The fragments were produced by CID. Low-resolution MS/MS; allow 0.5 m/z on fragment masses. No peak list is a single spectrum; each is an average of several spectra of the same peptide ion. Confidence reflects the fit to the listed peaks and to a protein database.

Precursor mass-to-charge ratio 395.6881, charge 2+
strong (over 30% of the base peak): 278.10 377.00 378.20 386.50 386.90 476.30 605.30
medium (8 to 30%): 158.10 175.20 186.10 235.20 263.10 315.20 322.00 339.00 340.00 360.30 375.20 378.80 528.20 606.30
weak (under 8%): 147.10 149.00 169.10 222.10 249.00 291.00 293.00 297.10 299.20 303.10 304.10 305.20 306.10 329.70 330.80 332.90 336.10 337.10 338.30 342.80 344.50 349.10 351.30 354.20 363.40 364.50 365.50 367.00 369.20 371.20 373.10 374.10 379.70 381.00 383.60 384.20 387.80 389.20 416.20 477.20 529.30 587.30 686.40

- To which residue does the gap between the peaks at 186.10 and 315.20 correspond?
  A difference of 129.10 is observed; it matches glutamate (E), residue mass 129.04.

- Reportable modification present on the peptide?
  No, nothing to report.

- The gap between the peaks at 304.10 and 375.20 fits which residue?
  The peaks are 71.10 apart, matching alanine (A) with residue mass 71.04.

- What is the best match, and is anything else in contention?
  * NAETAER, probability 99%

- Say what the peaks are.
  {"158.10": "a2 or y1-NH3", "169.10": "b2-NH3", "175.20": "y1", "186.10": "b2", "297.10": "b3-H2O", "304.10": "y2", "315.20": "b3", "339.00": "y6²⁺", "375.20": "y3", "386.50": "p-H2O²⁺", "416.20": "b4", "476.30": "y4", "477.20": "y4 13C", "587.30": "y5-H2O", "605.30": "y5", "606.30": "y5 13C"}

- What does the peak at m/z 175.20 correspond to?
  m/z 175.20 is due to y1, that is, the last residue (R), charge 1+.